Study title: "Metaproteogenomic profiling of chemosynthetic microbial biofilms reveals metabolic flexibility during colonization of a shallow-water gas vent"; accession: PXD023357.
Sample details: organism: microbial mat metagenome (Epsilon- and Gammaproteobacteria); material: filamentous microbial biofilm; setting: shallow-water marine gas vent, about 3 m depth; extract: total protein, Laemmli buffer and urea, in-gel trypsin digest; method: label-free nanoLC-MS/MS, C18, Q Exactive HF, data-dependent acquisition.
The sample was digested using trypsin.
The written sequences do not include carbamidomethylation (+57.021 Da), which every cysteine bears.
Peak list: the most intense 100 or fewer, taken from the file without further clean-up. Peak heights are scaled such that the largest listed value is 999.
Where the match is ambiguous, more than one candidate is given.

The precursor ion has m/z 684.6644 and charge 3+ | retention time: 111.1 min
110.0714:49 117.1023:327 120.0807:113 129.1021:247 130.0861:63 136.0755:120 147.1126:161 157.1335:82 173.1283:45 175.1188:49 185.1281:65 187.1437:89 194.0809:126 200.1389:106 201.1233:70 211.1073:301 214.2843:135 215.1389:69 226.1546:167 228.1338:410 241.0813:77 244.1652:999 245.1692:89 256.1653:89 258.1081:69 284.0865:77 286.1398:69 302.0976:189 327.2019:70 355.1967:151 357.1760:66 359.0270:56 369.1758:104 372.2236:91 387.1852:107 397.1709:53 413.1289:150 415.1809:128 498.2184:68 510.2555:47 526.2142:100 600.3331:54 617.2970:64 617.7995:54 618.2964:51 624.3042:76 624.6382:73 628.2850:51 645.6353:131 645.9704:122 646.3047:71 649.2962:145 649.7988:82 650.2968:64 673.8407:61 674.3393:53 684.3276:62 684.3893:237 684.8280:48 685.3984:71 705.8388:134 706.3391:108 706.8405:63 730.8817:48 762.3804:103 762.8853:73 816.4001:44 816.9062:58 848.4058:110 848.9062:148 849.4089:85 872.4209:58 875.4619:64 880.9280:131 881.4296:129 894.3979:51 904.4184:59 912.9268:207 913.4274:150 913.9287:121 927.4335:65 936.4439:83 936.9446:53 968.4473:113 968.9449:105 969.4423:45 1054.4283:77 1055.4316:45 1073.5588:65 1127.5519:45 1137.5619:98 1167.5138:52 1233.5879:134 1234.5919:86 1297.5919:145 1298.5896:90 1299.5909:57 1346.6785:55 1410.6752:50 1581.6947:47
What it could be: {"VQEGDIICFDKM(ox)NLEPK": 0.99}
Monoisotopic mass: 2050.9704 Da; Matched intensity: 65%; Backbone bonds with an ion: 10 of 16; Order taken from the database: V1-Q2, G4-D5, F9-D10, K11-M12, N13-E15
Peak labels: immonium F at 120.0807 | y1-H2O at 129.1021 | y1-NH3 at 130.0861 | y1 at 147.1126 | a2 at 200.1389 | b2-NH3 at 211.1073 | y2-H2O at 226.1546 | b2 at 228.1338 | y2 at 244.1652 | y2 isotope at 245.1692 | int QE at 258.1081 | int EGD-H2O at 284.0865 | int GDI at 286.1398 | int EGD at 302.0976 | y3-H2O at 355.1967 | b3 at 357.1760 | b4-NH3 at 397.1709 | int EGDI at 415.1809 | y5 at 600.3331 | y10-CH4SO++ at 617.2970 | y10-CH4SO++ isotope at 617.7995 | y10-CH4SO++ 2nd isotope at 618.2964 | b6-H2O at 624.3042 | y10++ at 649.2962 | y10++ isotope at 649.7988 | y10++ 2nd isotope at 650.2968 | y11-CH4SO++ at 673.8407 | y11-CH4SO++ isotope at 674.3393 | y11++ at 705.8388 | y11++ isotope at 706.3391 | y11++ 2nd isotope at 706.8405 | y12++ at 762.3804 | y12++ isotope at 762.8853 | y14++ at 848.4058 | y14++ isotope at 848.9062 | y14++ 2nd isotope at 849.4089 | y7 at 875.4619 | y15-CH4SO++ at 880.9280 | y15-CH4SO++ isotope at 881.4296 | y15-NH3++ at 904.4184 | y15++ at 912.9268 | y15++ isotope at 913.4274 | y15++ 2nd isotope at 913.9287 | y16-NH3++ at 968.4473 | y16-NH3++ isotope at 968.9449 | y16-NH3++ 2nd isotope at 969.4423 | y9-CH4SO at 1073.5588 | y9 at 1137.5619 | y10-CH4SO at 1233.5879 | y10-CH4SO isotope at 1234.5919 | y10 at 1297.5919 | y10 isotope at 1298.5896 | y10 2nd isotope at 1299.5909 | y11-CH4SO at 1346.6785 | y11 at 1410.6752